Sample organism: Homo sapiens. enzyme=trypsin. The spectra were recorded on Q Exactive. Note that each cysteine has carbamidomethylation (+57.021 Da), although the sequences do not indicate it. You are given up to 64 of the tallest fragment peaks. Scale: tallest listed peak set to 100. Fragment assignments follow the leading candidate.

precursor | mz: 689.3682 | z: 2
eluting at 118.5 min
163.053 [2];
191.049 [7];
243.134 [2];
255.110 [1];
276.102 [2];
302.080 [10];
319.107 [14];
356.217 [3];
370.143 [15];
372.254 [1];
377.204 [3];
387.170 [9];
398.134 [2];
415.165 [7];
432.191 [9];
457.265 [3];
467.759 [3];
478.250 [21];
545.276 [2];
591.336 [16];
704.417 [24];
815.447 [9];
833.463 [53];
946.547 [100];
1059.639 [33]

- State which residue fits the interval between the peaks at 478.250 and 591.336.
  The peaks are 113.086 apart, matching leucine or isoleucine (L/I) with residue mass 113.084.

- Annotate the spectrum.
  163.053 a_1, 191.049 b_1, 243.134 LE internal, 255.110 b_2-CH4SO, 302.080 b_2-NH3, 319.107 b_2, 356.217 LLE internal, 377.204 y_3, 415.165 b_3-NH3, 432.191 b_3, 457.265 EIIT internal, 478.250 y_4, 545.276 b_4, 591.336 y_5, 704.417 y_6, 815.447 y_7-H2O, 833.463 y_7, 946.547 y_8, 1059.639 y_9

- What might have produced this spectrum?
  (carb)-M(ox)QLLEIITTEK - good

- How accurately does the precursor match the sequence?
  Theoretical m/z 689.3683; mass error -0.2 ppm.

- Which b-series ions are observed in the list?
  b1, b2, b3 and b4.

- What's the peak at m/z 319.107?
  The ion observed at m/z 319.107 is b_2. It represents the first 2 residues (MQ), charge 1+.